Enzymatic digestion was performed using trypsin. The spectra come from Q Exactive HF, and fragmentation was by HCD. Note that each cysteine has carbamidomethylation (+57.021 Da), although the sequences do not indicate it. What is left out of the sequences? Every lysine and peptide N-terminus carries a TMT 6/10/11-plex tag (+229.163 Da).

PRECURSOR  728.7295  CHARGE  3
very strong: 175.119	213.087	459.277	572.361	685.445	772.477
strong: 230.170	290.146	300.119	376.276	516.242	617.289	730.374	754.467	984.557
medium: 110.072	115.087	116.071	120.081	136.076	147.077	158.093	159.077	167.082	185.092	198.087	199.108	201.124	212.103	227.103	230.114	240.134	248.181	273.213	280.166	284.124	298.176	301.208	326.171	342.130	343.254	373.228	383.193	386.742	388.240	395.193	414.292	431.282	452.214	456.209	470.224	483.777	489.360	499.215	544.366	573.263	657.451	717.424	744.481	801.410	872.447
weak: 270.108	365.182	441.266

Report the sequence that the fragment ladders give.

The 3+ precursor at m/z 728.7295 corresponds to a neutral mass of 2183.167 Da.

With water plus a proton (19.018) as the starting point, the y ladder from the C-terminus reads:
y1 175.119: +156.101 = R
y2 290.146: +115.027 = D
y4 516.242: +226.096 = possibly E + P
y5 617.289: +101.047 = T
y6 730.374: +113.085 = L/I
y7 801.410: +71.036 = A
y8 872.447: +71.037 = A
Delta mass, final y ion to intact peptide (MH+): 1311.73 = a stretch that the mass alone does not identify

For the b series, read from the N-terminus and start from a proton (1.007):
b1 301.208: +300.201 = A with the terminal +229.16
b2 388.240: +87.032 = S
b3 459.277: +71.037 = A
b4 572.361: +113.084 = L/I
b5 685.445: +113.084 = L/I
b6 772.477: +87.032 = S
b8 984.557: +212.080 = possibly D + P

From b 984.557, y 872.447 and the neutral mass: 328.18 = a stretch that the mass alone does not identify

The steps fix ASALLS{212.080}{328.18}AALT{226.096}DR, where a mass stands for residues that they leave open. I and L are not distinguished.

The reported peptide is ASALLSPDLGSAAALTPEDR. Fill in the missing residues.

212.080 = PD (calculated 212.080)
328.18 = LGSA (calculated 328.175)
226.096 = PE (calculated 226.095)
Whole peptide: calculated 2183.164 Da, measured 2183.167.

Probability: 99%
Assignments:
mz,ion
572.36,b4
213.09,int(PD)
685.45,b5
772.48,b6
175.12,y1
459.28,b3
230.17,cleaved tag
516.24,y4
290.15,y2
617.29,y5
754.47,b6-H2O
984.56,b8
300.12,int(SPD)
730.37,y6
388.24,b2
185.09,int(SP)
801.41,y7
326.17,int(PDL)
301.21,b1
499.22,y4-NH3
872.45,y8
431.28,a3
230.11,int(SAA)
227.10,int(PE)
158.09,y1-NH3
544.37,a4
199.11,int(TP)
383.19,int(PDLG)
273.21,a1
280.17,int(LSP-H2O)
470.22,int(PDLGS)
212.10,int(SAA-H2O)
342.13,int(PED)
201.12,int(LS)
298.18,int(LSP)
744.48,a6
159.08,int(SA)
167.08,int(SP-H2O)
657.45,a5
441.27,b3-H2O